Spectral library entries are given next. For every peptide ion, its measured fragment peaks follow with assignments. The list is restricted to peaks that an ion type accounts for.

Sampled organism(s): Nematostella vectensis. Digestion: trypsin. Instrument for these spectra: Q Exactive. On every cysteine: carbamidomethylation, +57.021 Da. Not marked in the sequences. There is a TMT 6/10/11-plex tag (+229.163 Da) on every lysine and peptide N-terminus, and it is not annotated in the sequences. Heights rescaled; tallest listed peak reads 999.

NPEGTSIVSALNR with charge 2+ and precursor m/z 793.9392
175.118	177	y1
230.169	999	whole tag
272.134	69	y2-NH3
316.217	219	a1
344.212	589	b1
430.248	250	y8 2+
570.306	70	b3
797.398	142	b6-H2O
815.407	85	b6
910.479	76	b7-H2O
928.491	70	b7
1010.532	89	b8-NH3
1017.564	163	y10
1243.659	502	y12
Estimated probability: 0.99

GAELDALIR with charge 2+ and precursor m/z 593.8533
102.055	83	E immonium
112.087	99	R-NH3 immonium
158.092	151	y1-NH3
175.118	999	y1
230.169	476	whole tag
271.176	144	y2-NH3
287.190	84	b1
330.232	65	a2
358.227	74	b2
472.322	567	y4
487.270	219	b3
600.354	104	b4
715.380	638	b5
786.416	450	b6
899.501	250	b7
1012.577	58	b8
Estimated probability: 0.99